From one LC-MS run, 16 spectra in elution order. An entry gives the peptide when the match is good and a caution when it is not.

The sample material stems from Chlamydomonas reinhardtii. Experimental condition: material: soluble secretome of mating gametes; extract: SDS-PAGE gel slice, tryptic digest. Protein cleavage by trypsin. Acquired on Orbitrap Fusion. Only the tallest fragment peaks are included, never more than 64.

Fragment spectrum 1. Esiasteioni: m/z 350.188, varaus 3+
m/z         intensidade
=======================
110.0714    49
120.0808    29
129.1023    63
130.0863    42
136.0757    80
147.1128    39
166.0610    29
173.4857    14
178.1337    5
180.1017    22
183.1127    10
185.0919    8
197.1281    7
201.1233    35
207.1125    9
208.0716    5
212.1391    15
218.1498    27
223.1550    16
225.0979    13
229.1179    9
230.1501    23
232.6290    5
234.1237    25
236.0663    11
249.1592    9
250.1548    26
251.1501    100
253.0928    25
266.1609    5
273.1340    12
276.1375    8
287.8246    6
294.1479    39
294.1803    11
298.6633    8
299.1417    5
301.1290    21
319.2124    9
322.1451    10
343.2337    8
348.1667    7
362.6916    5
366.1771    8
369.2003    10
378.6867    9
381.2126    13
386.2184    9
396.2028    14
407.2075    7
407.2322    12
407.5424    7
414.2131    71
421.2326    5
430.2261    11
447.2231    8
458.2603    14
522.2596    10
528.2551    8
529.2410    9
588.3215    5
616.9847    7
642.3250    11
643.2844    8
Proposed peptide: IHYLDIM[Oxidation]K, probability 99%
Modifications: oxidation on M7; Formula: C48H77N11O13S; Matched intensity: 61%; Order taken from the database: I1-H2
Assigned peaks:
- 147.11: y(1)+
- 294.15: y(2)+
- 407.23: y(3)+
- 522.26: y(4)+
- 251.15: b(2)+
- 414.21: b(3)+
- 642.33: b(5)+
- 129.10: y(1)-H2O+
- 130.09: y(1)-NH3+
- 230.15: y(2)-CH4SO+
- 276.14: y(2)-H2O+
- 343.23: y(3)-CH4SO+
- 458.26: y(4)-CH4SO+
- 396.20: b(3)-H2O+
- 369.20: b(6)-H2O++
- 223.16: a(2)+
- 386.22: a(3)+
- 201.12: int LD-CO
- 229.12: int LD
- 273.13: int HY-CO
- 301.13: int HY
- 529.24: int HYLD
- 110.07: imm H
- 136.08: imm Y

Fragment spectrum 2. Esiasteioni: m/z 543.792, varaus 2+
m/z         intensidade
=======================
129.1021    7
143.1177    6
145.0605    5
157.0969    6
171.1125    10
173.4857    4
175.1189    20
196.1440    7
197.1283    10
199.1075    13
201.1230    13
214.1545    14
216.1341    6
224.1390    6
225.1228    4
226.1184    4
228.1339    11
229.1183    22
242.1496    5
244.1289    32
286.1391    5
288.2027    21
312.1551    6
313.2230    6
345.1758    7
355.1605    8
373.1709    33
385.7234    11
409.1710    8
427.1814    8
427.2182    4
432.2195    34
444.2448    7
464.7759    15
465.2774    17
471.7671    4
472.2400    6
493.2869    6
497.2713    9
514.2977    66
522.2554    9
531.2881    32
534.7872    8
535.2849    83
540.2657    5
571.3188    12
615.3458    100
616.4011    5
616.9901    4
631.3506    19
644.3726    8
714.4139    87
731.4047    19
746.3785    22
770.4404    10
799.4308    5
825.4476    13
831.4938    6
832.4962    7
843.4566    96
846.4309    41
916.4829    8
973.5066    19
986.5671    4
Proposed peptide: SGVEVTPELR, probability 99%
Modifications: none; Formula: C46H79N13O17; Matched intensity: 63%; Order taken from the database: S1-G2, P7-E8
Assigned peaks:
- 175.12: y(1)+
- 288.20: y(2)+
- 514.30: y(4)+
- 615.35: y(5)+
- 714.41: y(6)+
- 843.46: y(7)+
- 471.77: y(8)++
- 145.06: b(2)+
- 244.13: b(3)+
- 373.17: b(4)+
- 472.24: b(5)+
- 497.27: y(4)-NH3+
- 825.45: y(7)-H2O+
- 226.12: b(3)-H2O+
- 355.16: b(4)-H2O+
- 216.13: a(3)+
- 345.18: a(4)+
- 444.24: a(5)+
- 534.79: precursor-H2O++
- 535.28: precursor-NH3++
- 129.10: int GV-CO
- 157.10: int GV
- 171.11: int TP-CO
- 199.11: int TP
- 201.12: int VT
- 229.12: int VE
- 286.14: int GVE
- 427.22: int EVTP

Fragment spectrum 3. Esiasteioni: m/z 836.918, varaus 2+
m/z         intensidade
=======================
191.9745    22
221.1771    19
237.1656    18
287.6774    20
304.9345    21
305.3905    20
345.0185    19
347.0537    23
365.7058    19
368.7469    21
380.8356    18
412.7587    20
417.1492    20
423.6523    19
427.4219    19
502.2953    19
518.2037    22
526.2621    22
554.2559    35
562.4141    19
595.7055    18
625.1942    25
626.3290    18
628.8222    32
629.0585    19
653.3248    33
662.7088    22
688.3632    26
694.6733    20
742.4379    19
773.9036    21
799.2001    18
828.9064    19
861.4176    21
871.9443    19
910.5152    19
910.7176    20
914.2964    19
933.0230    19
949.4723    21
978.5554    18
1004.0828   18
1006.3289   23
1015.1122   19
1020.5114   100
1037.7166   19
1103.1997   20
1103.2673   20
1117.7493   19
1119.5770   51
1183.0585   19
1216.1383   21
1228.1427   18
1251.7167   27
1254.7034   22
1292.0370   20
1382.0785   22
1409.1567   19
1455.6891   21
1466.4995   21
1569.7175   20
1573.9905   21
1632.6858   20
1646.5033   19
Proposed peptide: LDSTHVANFGEEVVR, probability 90%
Modifications: none; Formula: C72H113N21O25; Matched intensity: 24%; Order taken from the database: L1-T4, N8-F9, G10-E11, E12-R15
Assigned peaks:
- 502.30: y(4)+
- 688.36: y(6)+
- 949.47: y(8)+
- 1020.51: y(9)+
- 1119.58: y(10)+
- 628.82: y(11)++
- 554.26: b(5)+
- 653.32: b(6)+
- 526.26: a(5)+

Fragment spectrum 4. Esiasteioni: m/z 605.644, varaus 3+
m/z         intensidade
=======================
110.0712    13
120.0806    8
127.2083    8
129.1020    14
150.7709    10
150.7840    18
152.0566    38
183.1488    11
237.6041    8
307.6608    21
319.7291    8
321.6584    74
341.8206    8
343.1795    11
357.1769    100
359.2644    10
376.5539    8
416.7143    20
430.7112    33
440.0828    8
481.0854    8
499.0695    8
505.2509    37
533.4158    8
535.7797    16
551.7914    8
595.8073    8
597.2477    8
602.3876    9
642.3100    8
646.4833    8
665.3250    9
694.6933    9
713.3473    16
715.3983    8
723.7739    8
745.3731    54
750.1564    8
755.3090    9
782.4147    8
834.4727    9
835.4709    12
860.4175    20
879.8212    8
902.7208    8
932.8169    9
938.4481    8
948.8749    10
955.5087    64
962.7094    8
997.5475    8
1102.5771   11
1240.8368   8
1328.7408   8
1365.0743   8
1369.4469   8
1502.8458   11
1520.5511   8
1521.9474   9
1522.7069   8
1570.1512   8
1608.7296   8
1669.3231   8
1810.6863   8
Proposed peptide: RGGSFHAFPIPEGESVK, probability 90%
Modifications: none; Formula: C82H123N23O24; Matched intensity: 50%; Order taken from the database: R1-F5, P9-I10, P11-K17
Assigned peaks:
- 745.37: y(7)+
- 955.51: y(9)+
- 1102.58: y(10)+
- 551.79: y(10)++
- 505.25: b(5)+
- 642.31: b(6)+
- 321.66: b(6)++
- 713.35: b(7)+
- 357.18: b(7)++
- 860.42: b(8)+
- 430.71: b(8)++
- 535.78: b(10)++
- 129.10: y(1)-H2O+
- 110.07: imm H
- 120.08: imm F

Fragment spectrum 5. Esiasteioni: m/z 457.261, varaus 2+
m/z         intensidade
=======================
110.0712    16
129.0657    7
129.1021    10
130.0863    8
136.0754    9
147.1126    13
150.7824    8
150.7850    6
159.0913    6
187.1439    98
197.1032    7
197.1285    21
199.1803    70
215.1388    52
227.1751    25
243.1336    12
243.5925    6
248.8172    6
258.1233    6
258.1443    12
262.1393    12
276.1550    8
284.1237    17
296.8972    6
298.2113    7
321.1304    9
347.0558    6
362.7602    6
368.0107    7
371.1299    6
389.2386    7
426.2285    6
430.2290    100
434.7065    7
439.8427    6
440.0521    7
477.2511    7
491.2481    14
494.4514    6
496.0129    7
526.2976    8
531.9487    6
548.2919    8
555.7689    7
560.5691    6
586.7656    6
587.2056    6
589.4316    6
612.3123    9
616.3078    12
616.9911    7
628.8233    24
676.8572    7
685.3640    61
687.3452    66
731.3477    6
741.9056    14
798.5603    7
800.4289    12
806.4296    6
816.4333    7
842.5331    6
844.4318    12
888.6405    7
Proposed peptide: LLAWPADK, probability 99%
Modifications: none; Formula: C44H68N10O11; Matched intensity: 37%; Order taken from the database: P5-A6
Assigned peaks:
- 147.11: y(1)+
- 262.14: y(2)+
- 430.23: y(4)+
- 616.31: y(5)+
- 687.35: y(6)+
- 800.43: y(7)+
- 227.18: b(2)+
- 298.21: b(3)+
- 129.10: y(1)-H2O+
- 130.09: y(1)-NH3+
- 199.18: a(2)+
- 284.12: int PAD
- 159.09: imm W

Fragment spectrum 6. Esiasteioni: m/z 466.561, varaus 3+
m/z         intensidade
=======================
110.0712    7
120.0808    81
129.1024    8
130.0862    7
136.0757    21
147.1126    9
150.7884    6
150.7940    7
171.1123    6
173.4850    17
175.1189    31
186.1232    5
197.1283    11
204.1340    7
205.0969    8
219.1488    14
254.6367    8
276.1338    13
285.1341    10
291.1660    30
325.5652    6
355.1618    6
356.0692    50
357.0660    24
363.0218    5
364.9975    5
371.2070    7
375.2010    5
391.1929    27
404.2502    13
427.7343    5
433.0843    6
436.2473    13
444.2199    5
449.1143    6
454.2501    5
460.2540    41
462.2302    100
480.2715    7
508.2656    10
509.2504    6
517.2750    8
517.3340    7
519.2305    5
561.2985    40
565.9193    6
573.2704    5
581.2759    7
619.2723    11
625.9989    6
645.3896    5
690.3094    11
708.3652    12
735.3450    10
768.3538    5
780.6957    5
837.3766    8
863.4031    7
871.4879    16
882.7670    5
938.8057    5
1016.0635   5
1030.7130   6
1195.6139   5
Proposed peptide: FGAVEDAFVATDR, probability 99%
Modifications: none; Formula: C62H92N16O21; Matched intensity: 42%; Order taken from the database: F1-G2, E5-D6, T11-D12
Assigned peaks:
- 175.12: y(1)+
- 391.19: y(3)+
- 462.23: y(4)+
- 561.30: y(5)+
- 708.37: y(6)+
- 205.10: b(2)+
- 276.13: b(3)+
- 375.20: b(4)+
- 619.27: b(6)+
- 690.31: b(7)+
- 837.38: b(8)+
- 444.22: y(4)-H2O+
- 171.11: int AV
- 120.08: imm F

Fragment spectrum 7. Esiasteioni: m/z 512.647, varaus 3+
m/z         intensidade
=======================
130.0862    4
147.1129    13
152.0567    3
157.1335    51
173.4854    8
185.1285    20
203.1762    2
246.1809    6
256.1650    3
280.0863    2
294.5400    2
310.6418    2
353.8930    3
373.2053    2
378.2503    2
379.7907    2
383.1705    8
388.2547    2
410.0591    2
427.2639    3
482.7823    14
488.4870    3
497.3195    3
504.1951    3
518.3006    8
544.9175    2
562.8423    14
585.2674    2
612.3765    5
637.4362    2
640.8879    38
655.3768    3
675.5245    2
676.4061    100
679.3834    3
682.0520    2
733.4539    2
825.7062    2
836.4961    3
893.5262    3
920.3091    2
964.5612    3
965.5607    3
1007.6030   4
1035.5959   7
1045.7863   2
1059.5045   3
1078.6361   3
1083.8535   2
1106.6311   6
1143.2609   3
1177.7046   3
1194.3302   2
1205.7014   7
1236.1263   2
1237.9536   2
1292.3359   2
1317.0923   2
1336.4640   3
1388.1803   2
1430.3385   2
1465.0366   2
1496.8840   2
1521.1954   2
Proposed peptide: ALAGVLRPELQAAVK, probability 90% / ALAGVLRPEQLAAVK, probability 5%
Modifications: none; Formula: C69H122N20O19; Matched intensity: 59%; Order taken from the database: A1-L2, L6-Q11
Assigned peaks for the leading candidate:
- 147.11: y(1)+
- 246.18: y(2)+
- 388.25: y(4)+
- 562.84: y(10)++
- 612.38: y(11)++
- 640.89: y(12)++
- 676.41: y(13)++
- 185.13: b(2)+
- 256.17: b(3)+
- 130.09: y(1)-NH3+
- 157.13: a(2)+

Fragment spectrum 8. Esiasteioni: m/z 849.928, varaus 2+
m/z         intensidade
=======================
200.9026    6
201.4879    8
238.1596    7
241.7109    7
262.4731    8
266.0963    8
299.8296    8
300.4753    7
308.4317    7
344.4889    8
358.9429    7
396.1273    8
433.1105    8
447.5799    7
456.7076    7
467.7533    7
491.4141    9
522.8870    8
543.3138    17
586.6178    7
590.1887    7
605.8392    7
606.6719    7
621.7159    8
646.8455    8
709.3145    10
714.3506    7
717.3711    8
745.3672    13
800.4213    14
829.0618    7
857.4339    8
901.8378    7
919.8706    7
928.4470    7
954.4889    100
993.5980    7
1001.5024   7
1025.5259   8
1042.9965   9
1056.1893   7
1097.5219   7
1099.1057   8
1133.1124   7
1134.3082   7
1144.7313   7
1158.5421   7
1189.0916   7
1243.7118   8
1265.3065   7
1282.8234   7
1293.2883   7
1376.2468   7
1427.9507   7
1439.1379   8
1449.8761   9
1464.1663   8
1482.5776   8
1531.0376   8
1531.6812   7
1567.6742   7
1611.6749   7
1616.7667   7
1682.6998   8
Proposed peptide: WGYGPLAPGEQPAEVK, probability 90%
Modifications: none; Formula: C79H115N19O23; Matched intensity: 30%; Order taken from the database: W1-Y3, G4-L6, E10-Q11, P12-K16
Assigned peaks:
- 543.31: y(5)+
- 800.42: y(7)+
- 857.43: y(8)+
- 954.49: y(9)+
- 1025.53: y(10)+
- 646.85: y(13)++
- 745.37: b(7)+
- 717.37: a(7)+

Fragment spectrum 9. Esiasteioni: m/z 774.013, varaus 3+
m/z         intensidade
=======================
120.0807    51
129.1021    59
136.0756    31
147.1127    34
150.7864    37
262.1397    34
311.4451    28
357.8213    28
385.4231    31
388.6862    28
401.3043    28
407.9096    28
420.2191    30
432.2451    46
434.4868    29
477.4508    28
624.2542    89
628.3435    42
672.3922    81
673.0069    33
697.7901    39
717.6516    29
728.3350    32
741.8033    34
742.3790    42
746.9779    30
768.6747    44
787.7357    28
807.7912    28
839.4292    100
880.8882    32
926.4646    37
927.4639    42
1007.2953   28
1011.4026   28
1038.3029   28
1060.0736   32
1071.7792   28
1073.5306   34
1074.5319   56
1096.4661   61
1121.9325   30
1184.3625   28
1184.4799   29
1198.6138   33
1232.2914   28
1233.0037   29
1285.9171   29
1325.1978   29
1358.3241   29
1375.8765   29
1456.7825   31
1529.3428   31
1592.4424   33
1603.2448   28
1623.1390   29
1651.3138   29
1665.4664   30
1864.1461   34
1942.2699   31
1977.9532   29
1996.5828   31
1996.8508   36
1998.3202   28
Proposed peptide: KDEDREDETEFSPFYGIDK, probability 90%
Modifications: none; Formula: C101H146N24O39; Matched intensity: 32%; Order taken from the database: D2-E10, F14-Y15, G16-I17
Assigned peaks:
- 147.11: y(1)+
- 262.14: y(2)+
- 432.25: y(4)+
- 742.38: y(6)+
- 839.43: y(7)+
- 420.22: y(7)++
- 926.46: y(8)+
- 1073.53: y(9)+
- 1096.47: y(18)++
- 624.25: b(10)++
- 697.79: b(11)++
- 129.10: y(1)-H2O+
- 120.08: imm F
- 136.08: imm Y
- 927.46: y(8)+ iso1

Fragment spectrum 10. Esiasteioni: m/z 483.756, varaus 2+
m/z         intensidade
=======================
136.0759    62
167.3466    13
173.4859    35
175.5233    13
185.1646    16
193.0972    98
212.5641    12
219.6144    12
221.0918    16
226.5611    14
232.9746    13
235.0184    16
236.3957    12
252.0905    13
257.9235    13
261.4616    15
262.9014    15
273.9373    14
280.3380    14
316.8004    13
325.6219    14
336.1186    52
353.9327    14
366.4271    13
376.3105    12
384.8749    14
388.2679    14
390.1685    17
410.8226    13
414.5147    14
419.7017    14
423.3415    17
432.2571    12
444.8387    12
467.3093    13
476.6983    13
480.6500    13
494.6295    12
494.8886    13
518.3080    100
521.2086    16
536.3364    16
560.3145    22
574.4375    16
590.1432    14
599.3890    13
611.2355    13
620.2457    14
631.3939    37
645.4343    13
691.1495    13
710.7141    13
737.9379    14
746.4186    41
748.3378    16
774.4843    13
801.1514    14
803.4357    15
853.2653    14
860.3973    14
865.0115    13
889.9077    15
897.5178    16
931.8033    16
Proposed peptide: GYDLPVFR, probability 90%
Modifications: none; Formula: C46H67N11O12; Matched intensity: 33%; Order taken from the database: G1-Y2, P5-R8
Assigned peaks:
- 518.31: y(4)+
- 631.39: y(5)+
- 746.42: y(6)+
- 221.09: b(2)+
- 336.12: b(3)+
- 193.10: a(2)+
- 136.08: imm Y

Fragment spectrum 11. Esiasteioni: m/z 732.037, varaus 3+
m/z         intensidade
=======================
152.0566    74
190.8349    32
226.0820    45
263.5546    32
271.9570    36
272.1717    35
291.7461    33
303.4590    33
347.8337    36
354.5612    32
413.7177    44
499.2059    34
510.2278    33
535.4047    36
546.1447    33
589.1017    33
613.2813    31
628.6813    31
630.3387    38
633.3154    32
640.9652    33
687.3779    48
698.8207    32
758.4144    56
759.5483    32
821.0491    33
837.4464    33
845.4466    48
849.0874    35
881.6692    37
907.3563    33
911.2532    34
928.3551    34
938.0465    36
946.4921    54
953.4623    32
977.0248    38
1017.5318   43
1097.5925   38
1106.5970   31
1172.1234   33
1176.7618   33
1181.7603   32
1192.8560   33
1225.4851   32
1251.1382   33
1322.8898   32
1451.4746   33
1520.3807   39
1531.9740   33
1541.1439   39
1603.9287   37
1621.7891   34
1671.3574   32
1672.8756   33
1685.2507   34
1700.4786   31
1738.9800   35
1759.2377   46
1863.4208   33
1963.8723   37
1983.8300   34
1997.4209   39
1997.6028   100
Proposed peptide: ENTASPLLTSYATSATLNSPR, probability 90%
Modifications: none; Formula: C93H152N26O35; Matched intensity: 15%; Order taken from the database: E1-Y11, T16-S19, P20-R21
Assigned peaks:
- 272.17: y(2)+
- 687.38: y(6)+
- 758.41: y(7)+
- 845.45: y(8)+
- 946.49: y(9)+
- 1017.53: y(10)+
- 837.45: y(16)-H2O++
- 226.08: b(2)-H2O+

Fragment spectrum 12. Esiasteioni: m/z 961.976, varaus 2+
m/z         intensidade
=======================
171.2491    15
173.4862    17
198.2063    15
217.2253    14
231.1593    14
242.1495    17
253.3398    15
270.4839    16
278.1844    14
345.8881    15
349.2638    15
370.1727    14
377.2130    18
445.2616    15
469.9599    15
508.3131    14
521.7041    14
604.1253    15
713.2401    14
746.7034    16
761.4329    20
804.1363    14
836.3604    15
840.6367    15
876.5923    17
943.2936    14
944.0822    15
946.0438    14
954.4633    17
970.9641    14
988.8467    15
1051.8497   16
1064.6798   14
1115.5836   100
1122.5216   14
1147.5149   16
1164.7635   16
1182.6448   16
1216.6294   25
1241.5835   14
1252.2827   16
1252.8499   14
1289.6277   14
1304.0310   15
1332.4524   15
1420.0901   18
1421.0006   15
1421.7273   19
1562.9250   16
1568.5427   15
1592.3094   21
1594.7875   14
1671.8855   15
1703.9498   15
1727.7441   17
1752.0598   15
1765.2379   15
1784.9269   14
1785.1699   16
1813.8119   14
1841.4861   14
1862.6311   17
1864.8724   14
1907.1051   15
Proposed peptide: LQNM[Oxidation]GFTPAGEVWVTTR, probability 90%
Modifications: oxidation on M4; Formula: C85H131N23O26S; Matched intensity: 17%; Order taken from the database: L1-Q2, N3-F6, P8-E11, V12-V14, T15-R17
Assigned peaks:
- 377.21: y(3)+
- 761.43: y(6)+
- 1115.58: y(10)+
- 1216.63: y(11)+
- 242.15: b(2)+

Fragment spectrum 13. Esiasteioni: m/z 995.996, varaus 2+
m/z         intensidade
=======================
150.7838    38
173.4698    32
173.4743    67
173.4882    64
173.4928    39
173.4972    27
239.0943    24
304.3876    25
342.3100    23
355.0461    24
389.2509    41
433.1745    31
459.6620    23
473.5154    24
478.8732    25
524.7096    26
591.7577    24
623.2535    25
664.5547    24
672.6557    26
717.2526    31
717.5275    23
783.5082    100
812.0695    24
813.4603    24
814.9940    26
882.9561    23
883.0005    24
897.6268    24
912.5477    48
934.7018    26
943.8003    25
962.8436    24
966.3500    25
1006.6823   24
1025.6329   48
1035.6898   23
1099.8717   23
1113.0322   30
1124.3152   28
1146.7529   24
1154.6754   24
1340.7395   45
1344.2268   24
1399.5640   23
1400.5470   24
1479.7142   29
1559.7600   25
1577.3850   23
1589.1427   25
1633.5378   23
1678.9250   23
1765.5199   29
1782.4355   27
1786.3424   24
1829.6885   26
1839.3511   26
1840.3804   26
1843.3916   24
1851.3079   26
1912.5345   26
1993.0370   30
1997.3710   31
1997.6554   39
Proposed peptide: ADVM[Oxidation]AM[Oxidation]GEELEPVVVLTR, probability 90%
Modifications: oxidation on M4 and oxidation on M6; Formula: C84H143N21O30S2; Matched intensity: 19%; Order taken from the database: A1-M4, A5-M6, G7-E8, P12-V15, L16-R18
Assigned peaks:
- 389.25: y(3)+
- 783.51: y(7)+
- 912.55: y(8)+
- 1025.63: y(9)+
- 1154.68: y(10)+
- 1340.74: y(12)+
- 433.17: b(4)+
- 966.35: b(9)+

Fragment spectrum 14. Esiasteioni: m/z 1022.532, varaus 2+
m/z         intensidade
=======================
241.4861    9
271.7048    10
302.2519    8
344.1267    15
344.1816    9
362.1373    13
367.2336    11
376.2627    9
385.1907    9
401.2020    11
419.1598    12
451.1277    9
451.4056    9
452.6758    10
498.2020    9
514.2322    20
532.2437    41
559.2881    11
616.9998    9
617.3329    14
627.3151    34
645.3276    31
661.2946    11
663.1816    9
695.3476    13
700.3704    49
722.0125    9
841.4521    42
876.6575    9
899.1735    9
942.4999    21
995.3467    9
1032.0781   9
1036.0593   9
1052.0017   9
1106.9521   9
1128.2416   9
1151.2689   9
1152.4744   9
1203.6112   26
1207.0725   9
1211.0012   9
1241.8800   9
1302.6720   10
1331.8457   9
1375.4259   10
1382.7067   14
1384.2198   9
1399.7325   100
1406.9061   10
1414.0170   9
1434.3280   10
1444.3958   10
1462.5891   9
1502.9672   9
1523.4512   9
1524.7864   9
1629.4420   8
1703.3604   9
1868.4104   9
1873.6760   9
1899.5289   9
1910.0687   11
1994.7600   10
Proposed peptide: MTELGIPVFNTPGANANAVK, probability 90%
Modifications: none; Formula: C90H146N24O28S; Matched intensity: 52%; Order taken from the database: M1-E3, L4-G5, F9-N10, P12-K20
Assigned peaks:
- 942.50: y(10)+
- 1302.67: y(13)+
- 1399.73: y(14)+
- 700.37: y(14)++
- 362.14: b(3)+
- 532.24: b(5)+
- 645.33: b(6)+
- 841.45: b(8)+
- 1203.61: b(11)+
- 1382.71: y(14)-NH3+
- 344.13: b(3)-H2O+
- 514.23: b(5)-H2O+
- 627.32: b(6)-H2O+
- 617.33: a(6)+
- 344.18: int TEL
- 367.23: int GIPV
- 401.20: int TELG
- 559.29: int PVFNT

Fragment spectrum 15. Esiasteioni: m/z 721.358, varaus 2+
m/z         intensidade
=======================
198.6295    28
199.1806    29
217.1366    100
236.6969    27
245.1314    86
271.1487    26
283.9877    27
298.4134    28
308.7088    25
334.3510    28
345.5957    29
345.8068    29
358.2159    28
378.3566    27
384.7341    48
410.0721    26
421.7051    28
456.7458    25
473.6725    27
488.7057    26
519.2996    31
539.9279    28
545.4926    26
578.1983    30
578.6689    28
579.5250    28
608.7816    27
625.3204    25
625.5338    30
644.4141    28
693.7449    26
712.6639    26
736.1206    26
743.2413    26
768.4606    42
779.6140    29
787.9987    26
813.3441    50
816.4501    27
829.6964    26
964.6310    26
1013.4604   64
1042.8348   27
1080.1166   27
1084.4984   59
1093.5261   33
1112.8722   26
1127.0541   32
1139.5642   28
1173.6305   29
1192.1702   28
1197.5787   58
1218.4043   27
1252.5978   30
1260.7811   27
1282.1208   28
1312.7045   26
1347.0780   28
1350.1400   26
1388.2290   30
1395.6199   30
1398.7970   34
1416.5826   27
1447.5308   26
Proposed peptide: MLIASIMEEYNK, probability 90%
Modifications: none; Formula: C63H104N14O20S2; Matched intensity: 22%; Order taken from the database: M1-L2, S5-I6, M7-K12
Assigned peaks:
- 813.34: y(6)+
- 1013.46: y(8)+
- 1084.50: y(9)+
- 1197.58: y(10)+
- 245.13: b(2)+
- 358.22: b(3)+
- 217.14: a(2)+

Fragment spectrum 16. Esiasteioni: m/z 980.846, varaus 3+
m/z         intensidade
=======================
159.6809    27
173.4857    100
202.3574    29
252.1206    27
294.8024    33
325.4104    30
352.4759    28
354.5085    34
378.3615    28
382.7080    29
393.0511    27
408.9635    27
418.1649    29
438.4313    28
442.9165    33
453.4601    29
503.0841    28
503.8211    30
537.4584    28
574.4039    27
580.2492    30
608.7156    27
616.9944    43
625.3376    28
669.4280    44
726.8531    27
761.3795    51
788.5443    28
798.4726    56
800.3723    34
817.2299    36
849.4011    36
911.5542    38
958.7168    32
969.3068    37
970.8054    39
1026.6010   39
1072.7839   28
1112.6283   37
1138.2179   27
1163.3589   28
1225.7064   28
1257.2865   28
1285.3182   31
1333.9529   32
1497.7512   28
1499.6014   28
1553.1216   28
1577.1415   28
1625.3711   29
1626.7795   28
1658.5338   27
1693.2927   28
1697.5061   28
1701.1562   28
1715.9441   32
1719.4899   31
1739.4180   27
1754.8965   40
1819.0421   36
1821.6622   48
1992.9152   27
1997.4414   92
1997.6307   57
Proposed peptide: VGYLAQEPELNDGETVLSNIEPALAAVK, probability 60% / anything else, probability 40%
Assigned peaks:
- 669.43: y(7)+
- 798.47: y(8)+
- 911.55: y(9)+
- 1112.63: y(11)+
- 1225.71: y(12)+
- 761.38: b(7)+